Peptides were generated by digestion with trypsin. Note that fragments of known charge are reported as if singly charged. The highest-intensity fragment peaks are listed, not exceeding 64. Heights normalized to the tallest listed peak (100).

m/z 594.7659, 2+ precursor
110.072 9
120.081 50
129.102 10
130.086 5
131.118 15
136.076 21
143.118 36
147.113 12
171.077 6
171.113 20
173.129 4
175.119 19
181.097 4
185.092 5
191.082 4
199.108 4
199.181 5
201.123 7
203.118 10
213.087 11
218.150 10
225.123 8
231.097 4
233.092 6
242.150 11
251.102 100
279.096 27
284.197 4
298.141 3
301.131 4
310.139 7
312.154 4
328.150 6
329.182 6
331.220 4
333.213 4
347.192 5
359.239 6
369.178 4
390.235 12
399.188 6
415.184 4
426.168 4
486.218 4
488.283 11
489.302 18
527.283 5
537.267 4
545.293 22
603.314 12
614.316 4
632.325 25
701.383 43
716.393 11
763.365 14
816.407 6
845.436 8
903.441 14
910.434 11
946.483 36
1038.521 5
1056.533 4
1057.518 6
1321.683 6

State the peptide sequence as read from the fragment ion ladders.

Precursor (2+) at m/z 594.7659: neutral mass 1187.517 Da.

Reading from the C-terminal end, the y series starts at water plus a proton (19.018):
y1 147.113: +128.095 = K
y2 218.150: +71.037 = A
y3 347.192: +129.042 = E
y5 545.293: +198.101 = maybe P + T; order not shown
y6 632.325: +87.032 = S
y7 763.365: +131.040 = M
y8 910.434: +147.069 = F
Spacing between the final y ion and MH+: 278.09 = maybe D + Y, or F + M, or M + M(+15.99); order not shown

The b-ion series, read from the N-terminus, with a start of 1.007 (one proton):
b2 279.096: +278.089 = maybe D + Y, or M + M(+15.99); order not shown
b3 426.168: +147.072 = F

Sequence with mass gaps: <278.089>FMS<198.101>EAK.

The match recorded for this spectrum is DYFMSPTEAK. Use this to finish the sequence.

The gap of 278.089 is DY, calculated 278.090.
The gap of 198.101 is PT, calculated 198.100.
The peptide's calculated mass is 1187.517 Da.

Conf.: 99%
Assigned peaks: 120.081 = immonium F | 129.102 = y1-H2O | 130.086 = y1-NH3 | 136.076 = immonium Y | 147.113 = y1 | 171.113 = int. PT-CO | 181.097 = int. PT-H2O | 185.092 = int. SP | 199.108 = int. PT | 201.123 = y2-NH3 | 213.087 = int. TE-H2O | 218.150 = y2 | 231.097 = int. TE | 251.102 = a2 | 279.096 = b2 | 310.139 = int. PTE-H2O | 328.150 = int. PTE | 329.182 = y3-H2O | 347.192 = y3 | 399.188 = int. PTEA | 415.184 = int. SPTE | 426.168 = b3 | 527.283 = y5-H2O | 545.293 = y5 | 614.316 = y6-H2O | 632.325 = y6 | 763.365 = y7 | 910.434 = y8